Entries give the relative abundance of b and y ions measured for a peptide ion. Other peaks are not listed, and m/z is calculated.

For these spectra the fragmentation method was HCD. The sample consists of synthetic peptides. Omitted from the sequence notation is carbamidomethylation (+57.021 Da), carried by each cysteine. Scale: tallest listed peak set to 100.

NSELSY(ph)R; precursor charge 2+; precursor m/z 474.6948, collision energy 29
175.119	6	y1
202.082	29	b2
309.636	6	y4²⁺
331.125	17	b3
417.673	2	y6²⁺
418.149	12	y2
505.181	83	y3
618.265	100	y4
747.307	40	y5
834.339	16	y6

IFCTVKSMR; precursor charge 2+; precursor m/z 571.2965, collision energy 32
175.119	15	y1
261.160	24	b2
306.159	3	y2
361.205	4	y6²⁺
393.191	18	y3
421.190	10	b3
441.220	62	y7²⁺
514.754	86	y8²⁺
521.286	29	y4
620.355	27	y5
721.403	58	y6
881.433	100	y7
1028.502	24	y8

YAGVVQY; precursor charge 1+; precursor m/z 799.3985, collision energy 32
182.081	4	y1
235.108	27	b2
292.129	100	b3
310.140	15	y2
391.198	53	b4
409.208	7	y3
490.266	8	b5
618.325	2	b6

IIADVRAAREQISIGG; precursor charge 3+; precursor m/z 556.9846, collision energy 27
133.061	18	y2
227.175	12	b2
246.145	3	y3
612.346	2	b11²⁺
628.857	31	y12²⁺
668.888	5	b12²⁺
686.371	4	y13²⁺
712.404	38	b13²⁺
721.889	100	y14²⁺
768.946	31	b14²⁺
778.431	29	y15²⁺
797.457	7	b15²⁺

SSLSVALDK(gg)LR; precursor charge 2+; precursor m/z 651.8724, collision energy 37
175.071	11	b2
175.119	10	y1
288.155	6	b3
288.203	4	y2
375.187	7	b4
530.341	25	y3
645.368	26	y4
758.452	37	y5
829.489	100	y6
928.557	33	y7
1015.589	56	y8
1128.674	5	y9

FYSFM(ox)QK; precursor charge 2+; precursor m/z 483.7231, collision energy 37
147.113	17	y1
275.171	41	y2
311.139	14	b2
398.171	10	b3
422.207	55	y3
569.275	28	y4
656.307	100	y5
819.371	17	y6

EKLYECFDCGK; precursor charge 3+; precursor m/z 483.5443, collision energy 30
147.113	11	y1
204.134	22	y2
258.145	6	b2
313.634	6	y5²⁺
364.165	68	y3
371.229	6	b3
393.649	10	y6²⁺
479.192	100	y4
534.292	7	b4
626.260	99	y5
660.292	4	y10²⁺
663.335	6	b5
786.291	35	y6
823.365	3	b6
915.333	5	y7

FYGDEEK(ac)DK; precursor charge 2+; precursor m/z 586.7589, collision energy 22
147.113	1	y1
262.140	2	y2
311.139	28	b2
368.160	3	b3
432.245	2	y3
483.187	3	b4
513.225	13	y8²⁺
561.288	3	y4
612.230	1	b5
690.330	5	y5
805.357	5	y6
862.379	100	y7
1025.442	13	y8

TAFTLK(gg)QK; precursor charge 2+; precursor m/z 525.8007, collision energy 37
147.113	9	y1
173.092	100	b2
275.171	29	y2
315.700	2	y4²⁺
320.160	15	b3
366.224	4	y5²⁺
421.208	5	b4
439.758	3	y6²⁺
517.309	90	y3
630.393	67	y4
731.441	80	y5
878.509	51	y6
949.547	6	y7